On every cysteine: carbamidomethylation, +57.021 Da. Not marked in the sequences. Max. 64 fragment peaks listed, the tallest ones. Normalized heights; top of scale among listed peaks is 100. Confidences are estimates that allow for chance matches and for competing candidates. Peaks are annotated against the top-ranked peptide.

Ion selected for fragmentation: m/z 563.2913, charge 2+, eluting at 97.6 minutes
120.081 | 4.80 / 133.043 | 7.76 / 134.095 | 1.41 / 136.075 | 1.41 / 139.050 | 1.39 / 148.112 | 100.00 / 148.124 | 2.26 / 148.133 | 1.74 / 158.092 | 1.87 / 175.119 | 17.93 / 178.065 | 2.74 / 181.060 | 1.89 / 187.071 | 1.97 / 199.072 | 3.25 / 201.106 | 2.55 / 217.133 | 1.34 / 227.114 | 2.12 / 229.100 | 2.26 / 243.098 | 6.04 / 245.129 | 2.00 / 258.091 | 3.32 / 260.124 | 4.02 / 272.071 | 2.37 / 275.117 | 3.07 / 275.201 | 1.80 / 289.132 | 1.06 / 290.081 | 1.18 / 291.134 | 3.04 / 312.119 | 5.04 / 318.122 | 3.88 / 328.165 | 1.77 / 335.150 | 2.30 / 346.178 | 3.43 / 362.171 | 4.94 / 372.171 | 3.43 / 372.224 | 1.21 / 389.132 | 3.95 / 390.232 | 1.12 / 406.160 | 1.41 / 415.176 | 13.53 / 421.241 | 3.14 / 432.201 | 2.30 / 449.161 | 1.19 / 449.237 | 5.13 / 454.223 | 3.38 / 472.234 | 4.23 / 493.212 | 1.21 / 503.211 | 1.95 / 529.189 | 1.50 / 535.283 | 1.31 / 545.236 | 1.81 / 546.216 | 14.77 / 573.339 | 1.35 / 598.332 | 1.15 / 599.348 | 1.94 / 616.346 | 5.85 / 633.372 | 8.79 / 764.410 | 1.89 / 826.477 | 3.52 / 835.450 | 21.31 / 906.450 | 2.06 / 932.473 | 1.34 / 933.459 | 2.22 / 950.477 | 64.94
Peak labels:
y1 175.119
y5 633.372
y6 764.410
y7 835.450
y8 950.477
b2 291.134
b3 362.171
b4 493.212
y1-NH3 158.092
y3-NH3 372.224
y5-NH3 616.346
y8-H2O 932.473
b8-H2O 933.459
a1 148.112
int(DA) 187.071
int(MP-CO) 201.106
int(PF-CO) 217.133
int(MP) 229.100
int(PF) 245.129
int(PFT-H2O) 328.165
int(PFT) 346.178
imm F 120.081
Potential peptides:
1. (+28.03)-FDAMPFTLR - 90%
Modified residues: dimethylation on the N-terminus; Bonds covered: 5 of 8; From protein: Proliferation-associated protein 2G4 (Pa2g4, P50580); Residues: 273-281; Observed mass: 1124.568 Da; Residues whose order the peaks leave open: P5-L8

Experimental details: The sample under study is from Mus musculus. Sample conditions: strain: C57BL/6; material: primary cortical neurons (embryonic, 7 days in vitro); medium: neurobasal medium with B27; extract: N-terminal peptide enrichment (TAILS); fraction: fraction 2. Enzyme: trypsin. Spectra were acquired by HCD fragmentation; the instrument was LTQ Orbitrap.